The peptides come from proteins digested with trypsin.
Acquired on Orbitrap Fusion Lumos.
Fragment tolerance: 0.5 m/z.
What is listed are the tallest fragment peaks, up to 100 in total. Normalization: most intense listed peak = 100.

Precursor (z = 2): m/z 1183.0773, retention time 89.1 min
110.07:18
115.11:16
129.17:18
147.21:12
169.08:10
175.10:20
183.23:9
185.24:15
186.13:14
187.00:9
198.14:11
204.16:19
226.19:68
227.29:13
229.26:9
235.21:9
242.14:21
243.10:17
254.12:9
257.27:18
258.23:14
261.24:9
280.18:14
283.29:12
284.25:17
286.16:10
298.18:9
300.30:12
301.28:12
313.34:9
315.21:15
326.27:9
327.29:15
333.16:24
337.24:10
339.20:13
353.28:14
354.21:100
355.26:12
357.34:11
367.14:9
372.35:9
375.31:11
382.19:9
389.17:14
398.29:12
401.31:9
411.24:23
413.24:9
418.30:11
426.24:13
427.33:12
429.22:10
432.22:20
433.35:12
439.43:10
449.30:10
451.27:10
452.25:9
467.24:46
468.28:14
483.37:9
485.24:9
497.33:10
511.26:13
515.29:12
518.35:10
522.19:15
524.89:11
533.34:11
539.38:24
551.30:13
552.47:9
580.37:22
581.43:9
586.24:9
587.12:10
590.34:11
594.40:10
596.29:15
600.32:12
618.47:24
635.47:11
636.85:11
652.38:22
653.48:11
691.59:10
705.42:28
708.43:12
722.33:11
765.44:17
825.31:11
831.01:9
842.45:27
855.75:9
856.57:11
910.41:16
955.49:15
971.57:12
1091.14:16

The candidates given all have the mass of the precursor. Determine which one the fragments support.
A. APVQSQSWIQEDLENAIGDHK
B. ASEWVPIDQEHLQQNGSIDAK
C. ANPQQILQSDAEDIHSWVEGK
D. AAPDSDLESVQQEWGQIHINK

C (ANPQQILQSDAEDIHSWVEGK). Per candidate, the matched b and y ions number 4 for A, 5 for B, 17 for C and 4 for D.

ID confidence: 0.99
Peak annotations: 705.42 is y_6; 842.45 is y_7; 539.38 is b_5; 618.47 is y_5; 333.16 is y_3; 411.24 is b_4; 652.38 is b_6; 432.22 is y_4; 204.16 is y_2; 110.07 is H immonium; 129.17 is y_1-H2O; 765.44 is b_7; 522.19 is b_5-NH3; 955.49 is y_8; 315.21 is y_3-H2O; 511.26 is a_5; 600.32 is y_5-H2O or y_10++; 283.29 is b_3; 147.21 is y_1; 653.48 is b_6 isotope; 169.08 is b_2-NH3